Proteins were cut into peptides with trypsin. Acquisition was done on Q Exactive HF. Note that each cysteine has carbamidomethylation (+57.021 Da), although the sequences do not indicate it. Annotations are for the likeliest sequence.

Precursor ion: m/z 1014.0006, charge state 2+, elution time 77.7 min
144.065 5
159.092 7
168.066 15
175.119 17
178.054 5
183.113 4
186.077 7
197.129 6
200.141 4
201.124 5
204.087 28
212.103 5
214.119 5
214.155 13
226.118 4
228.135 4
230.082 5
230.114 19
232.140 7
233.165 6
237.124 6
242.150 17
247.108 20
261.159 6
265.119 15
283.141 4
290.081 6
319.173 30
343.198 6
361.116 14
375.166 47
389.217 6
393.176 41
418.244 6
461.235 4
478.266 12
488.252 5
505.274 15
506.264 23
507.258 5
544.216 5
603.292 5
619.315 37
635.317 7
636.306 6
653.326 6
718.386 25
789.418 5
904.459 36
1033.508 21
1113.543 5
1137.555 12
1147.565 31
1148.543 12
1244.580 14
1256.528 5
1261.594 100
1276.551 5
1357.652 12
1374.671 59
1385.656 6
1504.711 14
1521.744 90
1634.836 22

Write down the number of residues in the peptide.
17 residues in total.

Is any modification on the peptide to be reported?
Modifications to report: none.

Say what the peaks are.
{"y1": 175.119, "y2": 232.140, "y3": 319.173, "y4": 418.244, "y5": 505.274, "y6": 619.315, "y7": 718.386, "y8": 904.459, "y9": 1033.508, "y10": 1147.565, "y11": 1261.594, "y12": 1374.671, "y13": 1521.744, "y14": 1634.836, "b2": 265.119, "b3": 393.176, "b4": 506.264, "b5": 653.326, "y11-NH3": 1244.580, "y12-NH3": 1357.652, "b2-H2O": 247.108, "b3-H2O": 375.166, "b4-H2O": 488.252, "b5-H2O": 635.317, "b5-NH3": 636.306, "b12-H2O": 1504.711, "a2": 237.124, "a4": 478.266, "int(IN-CO)": 200.141, "int(TQ-H2O)": 212.103, "int(VN)": 214.119, "int(QI-CO)": 214.155, "int(IN)": 228.135, "int(TQ)": 230.114, "int(IF-CO)": 233.165, "int(QI)": 242.150, "int(IF)": 261.159, "int(TQI)": 343.198, "int(QIF)": 389.217, "int(NNEW)": 544.216, "imm. W": 159.092}

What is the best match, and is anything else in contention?
YTQIFINNEWVNSVSGR
Probability: 99%

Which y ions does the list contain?
y1, y2, y3, y4, y5, y6, y7, y8, y9, y10, y11, y12, y13 and y14.

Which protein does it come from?
Omega-crystallin (DPMN_103498, A0A9D4K2E0), residues 17 to 33.

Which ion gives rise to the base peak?
The ion y11 accounts for m/z 1261.594: the last 11 residues (NNEWVNSVSGR), charge 1+.

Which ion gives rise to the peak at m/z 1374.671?
The peak at m/z 1374.671 is the ion y12, which here means the last 12 residues (INNEWVNSVSGR), charge 1+.